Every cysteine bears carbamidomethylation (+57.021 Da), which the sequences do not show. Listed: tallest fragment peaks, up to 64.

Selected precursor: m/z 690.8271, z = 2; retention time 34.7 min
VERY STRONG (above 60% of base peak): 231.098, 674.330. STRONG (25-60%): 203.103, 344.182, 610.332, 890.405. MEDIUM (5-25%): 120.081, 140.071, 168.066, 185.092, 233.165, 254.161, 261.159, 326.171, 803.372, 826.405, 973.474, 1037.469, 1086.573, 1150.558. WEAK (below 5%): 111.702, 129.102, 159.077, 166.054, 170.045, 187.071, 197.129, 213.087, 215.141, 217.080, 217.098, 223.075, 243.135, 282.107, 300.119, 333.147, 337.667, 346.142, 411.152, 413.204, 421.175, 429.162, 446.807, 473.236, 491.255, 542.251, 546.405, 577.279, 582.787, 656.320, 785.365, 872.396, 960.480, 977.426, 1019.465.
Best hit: TELFSEPRPTGM(ox) 99%
Modified residues: oxidation on M12 | Chemical formula: C59H93N15O21S | Monoisotopic mass: 1379.6391 Da | Explained intensity: 88% | Bond coverage: 9 of 11 | Protein's organism: Homo sapiens | Observed mass: 1379.640 Da | Order not shown by the fragments: T1-E2, P9-T10
Peak identities:
imm F: 120.081
y2-CH4SO: 159.077
y1: 166.054
a2: 203.103
b2-H2O: 213.087
int(EL-CO): 215.141
int(SE): 217.080
y2: 223.075
b2: 231.098
int(LF-CO): 233.165
int(EL): 243.135
int(PR): 254.161
int(LF): 261.159
b3-H2O: 326.171
y6++: 337.667
b3: 344.182
y4: 421.175
b4-H2O: 473.236
b4: 491.255
y5: 577.279
y6-CH4SO: 610.332
y6-H2O: 656.320
y6: 674.330
y7-H2O: 785.365
y7: 803.372
y8-CH4SO: 826.405
y8-H2O: 872.396
y8: 890.405
b8: 960.480
y9-CH4SO: 973.474
y9-H2O: 1019.465
y9: 1037.469
y10: 1150.558

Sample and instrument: The origin of the sample is Homo sapiens. The data were collected using HCD fragmentation.